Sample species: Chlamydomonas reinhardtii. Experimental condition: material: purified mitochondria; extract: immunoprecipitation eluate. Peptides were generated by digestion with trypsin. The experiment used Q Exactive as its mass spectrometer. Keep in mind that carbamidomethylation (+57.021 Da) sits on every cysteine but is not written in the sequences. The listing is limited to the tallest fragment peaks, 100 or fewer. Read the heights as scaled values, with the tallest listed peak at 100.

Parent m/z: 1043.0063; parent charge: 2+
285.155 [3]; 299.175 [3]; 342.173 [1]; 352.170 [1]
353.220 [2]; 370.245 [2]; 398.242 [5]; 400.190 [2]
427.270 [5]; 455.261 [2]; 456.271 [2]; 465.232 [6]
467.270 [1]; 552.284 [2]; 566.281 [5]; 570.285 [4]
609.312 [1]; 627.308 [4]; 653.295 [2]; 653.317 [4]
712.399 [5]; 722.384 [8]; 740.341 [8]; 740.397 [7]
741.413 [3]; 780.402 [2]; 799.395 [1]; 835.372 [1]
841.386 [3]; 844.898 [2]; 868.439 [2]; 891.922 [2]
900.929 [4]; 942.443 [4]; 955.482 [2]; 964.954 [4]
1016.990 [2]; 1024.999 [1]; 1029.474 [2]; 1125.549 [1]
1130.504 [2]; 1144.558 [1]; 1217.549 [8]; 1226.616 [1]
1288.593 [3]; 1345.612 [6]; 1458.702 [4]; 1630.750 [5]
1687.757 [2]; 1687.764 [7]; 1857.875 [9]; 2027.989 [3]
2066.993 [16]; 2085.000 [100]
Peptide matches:
1. GVAGLGN[+0.9840]GLGASTSTTSSTSGSSK (confidence 0.99)
Mods: deamidation on N7
Calculated monoisotopic mass: 2083.9869 Da
Error: +5.3 ppm
Share of listed intensity explained: 86%
Cleavages seen: 19 of 23
Species: Chlamydomonas reinhardtii
Order taken from the database: S20-K24
Peaks accounted for: 465.232: y5, 566.281: y6, 653.317: y7, 740.341: y8, 841.386: y9, 942.443: y10, 1029.474: y11, 1130.504: y12, 1217.549: y13, 1288.593: y14, 1345.612: y15, 1458.702: y16, 1630.750: y18, 1687.764: y19, 900.929: y20 2+, 1857.875: y21, 964.954: y22 2+, 2027.989: y23, 285.155: b4, 398.242: b5, 455.261: b6, 570.285: b7, 627.308: b8, 740.397: b9, 868.439: b11, 955.482: b12, 835.372: y19-H2O 2+, 891.922: y20-H2O 2+, 552.284: b7-H2O, 722.384: b9-H2O, 780.402: b10-NH3, 1125.549: b14-H2O, 1226.616: b15-H2O, 370.245: a5, 427.270: a6, 712.399: a9, 2085.000: p, 299.175: AGLG internal